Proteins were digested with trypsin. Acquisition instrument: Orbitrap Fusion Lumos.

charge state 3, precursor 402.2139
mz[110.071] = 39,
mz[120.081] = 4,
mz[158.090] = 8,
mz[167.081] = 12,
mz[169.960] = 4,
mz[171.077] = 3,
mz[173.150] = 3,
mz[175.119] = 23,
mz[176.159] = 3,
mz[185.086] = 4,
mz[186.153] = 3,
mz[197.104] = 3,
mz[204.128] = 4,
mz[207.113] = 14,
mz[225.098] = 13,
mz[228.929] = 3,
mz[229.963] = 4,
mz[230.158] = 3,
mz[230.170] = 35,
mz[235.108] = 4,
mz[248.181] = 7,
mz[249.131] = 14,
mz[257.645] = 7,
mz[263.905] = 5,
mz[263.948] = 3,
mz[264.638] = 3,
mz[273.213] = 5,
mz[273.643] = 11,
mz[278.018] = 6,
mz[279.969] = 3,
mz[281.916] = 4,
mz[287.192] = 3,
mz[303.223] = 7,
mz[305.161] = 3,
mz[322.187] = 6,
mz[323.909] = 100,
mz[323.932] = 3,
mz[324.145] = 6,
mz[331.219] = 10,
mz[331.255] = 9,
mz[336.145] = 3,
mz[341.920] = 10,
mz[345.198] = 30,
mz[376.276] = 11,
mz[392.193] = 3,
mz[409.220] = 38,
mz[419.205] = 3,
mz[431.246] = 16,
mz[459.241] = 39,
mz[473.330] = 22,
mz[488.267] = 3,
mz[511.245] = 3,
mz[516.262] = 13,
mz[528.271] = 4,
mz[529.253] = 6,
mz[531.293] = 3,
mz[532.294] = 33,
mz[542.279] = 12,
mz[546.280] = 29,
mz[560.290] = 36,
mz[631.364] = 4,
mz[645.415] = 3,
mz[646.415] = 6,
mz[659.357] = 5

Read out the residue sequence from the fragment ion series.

The precursor appears at m/z 402.2139 with charge 3+; its neutral mass is 1203.620 Da.

With water plus a proton (19.018) as the starting point, the y ladder from the C-terminus reads:
y1 175.119: +156.101 = R
y2 322.187: +147.068 = F
y3 409.220: +87.033 = S
y4 546.280: +137.060 = H
Subtracting the last y ion from MH+: 658.35 = an unassigned stretch

b series from the N-terminal end, starting value H+ (1.007):
b1 345.198: +344.191 = D with the terminal +229.16
b2 459.241: +114.043 = N
b3 560.290: +101.049 = T
b4 659.357: +99.067 = V

The matching peptide is [TMT6plex]-DNTVHSFR; 1203.620 Da is its calculated mass.

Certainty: high
Identified fragments: 459.241 is b2+; 110.071 is H immonium; 409.220 is y3+; 560.290 is b3+; 230.170 is cleaved tag; 532.294 is a3+; 345.198 is b1+; 546.280 is y4+; 175.119 is y1+; 431.246 is a2+; 207.113 is SF-CO internal; 225.098 is HS internal; 542.279 is b3-H2O+; 273.643 is y4++; 158.090 is y1-NH3+; 529.253 is y4-NH3+; 322.187 is y2+; 659.357 is b4+; 631.364 is a4+; 235.108 is SF internal; 528.271 is y4-H2O+; 120.081 is F immonium; 392.193 is y3-NH3+; 264.638 is y4-H2O++; 305.161 is y2-NH3+; 197.104 is HS-CO internal